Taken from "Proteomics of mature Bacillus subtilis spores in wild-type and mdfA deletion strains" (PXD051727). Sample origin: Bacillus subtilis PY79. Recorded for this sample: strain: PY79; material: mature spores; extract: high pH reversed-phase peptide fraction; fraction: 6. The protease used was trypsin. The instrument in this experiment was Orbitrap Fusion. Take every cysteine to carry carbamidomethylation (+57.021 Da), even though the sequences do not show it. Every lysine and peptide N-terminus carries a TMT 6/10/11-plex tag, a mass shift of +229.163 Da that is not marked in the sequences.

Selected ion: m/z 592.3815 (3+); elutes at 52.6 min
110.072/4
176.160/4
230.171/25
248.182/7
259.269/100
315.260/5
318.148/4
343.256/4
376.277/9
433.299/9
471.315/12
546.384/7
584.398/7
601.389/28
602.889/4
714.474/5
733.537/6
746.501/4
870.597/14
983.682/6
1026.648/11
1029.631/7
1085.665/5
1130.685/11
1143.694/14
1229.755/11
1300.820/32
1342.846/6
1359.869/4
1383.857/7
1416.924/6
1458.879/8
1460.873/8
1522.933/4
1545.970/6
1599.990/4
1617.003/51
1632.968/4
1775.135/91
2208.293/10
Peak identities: 230.171 [whole tag] | 376.277 [y1] | 433.299 [y2] | 546.384 [y3] | 746.501 [y5] | 1029.631 [b5] | 1130.685 [b6] | 1229.755 [b7] | 1342.846 [b8] | 1416.924 [y9] | 1775.135 [prec]
Best match: EAIKETVIGK - 90%
Mods: only the fixed ones; Chemical formula: C72[13C]12H146N15[15N]3O22; Theoretical neutral mass: 1774.1173 Da; Mass error: +3.0 ppm; Bonds covered: 6 of 9; Organism: Bacillus subtilis; Precursor neutral mass: 1774.123 Da